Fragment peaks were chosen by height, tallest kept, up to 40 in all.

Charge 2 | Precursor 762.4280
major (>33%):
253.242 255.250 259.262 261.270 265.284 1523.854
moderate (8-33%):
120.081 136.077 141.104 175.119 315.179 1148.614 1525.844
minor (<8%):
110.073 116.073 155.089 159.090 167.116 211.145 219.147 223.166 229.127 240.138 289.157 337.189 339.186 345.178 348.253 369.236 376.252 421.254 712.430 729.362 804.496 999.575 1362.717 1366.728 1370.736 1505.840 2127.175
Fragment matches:
| m/z | ion |
|---|---|
| 120.081 | imm F |
| 136.077 | imm Y |
| 175.119 | y1 |
| 348.253 | a1 |
| 376.252 | b1 |
| 421.254 | y3 |
| 712.430 | b5 |
| 1148.614 | y10 |
| 1523.854 | prec |
Candidate peptides:
  (tmtpro)-APPAAYIDFVR - 0.50
  anything else - 0.50
Neutral mass: 1522.841 Da

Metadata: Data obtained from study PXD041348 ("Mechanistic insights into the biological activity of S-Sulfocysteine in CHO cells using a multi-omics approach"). Taxonomy: Cricetulus griseus. Proteolysis was carried out with trypsin. The mass spectrometer used for acquisition was timsTOF Pro.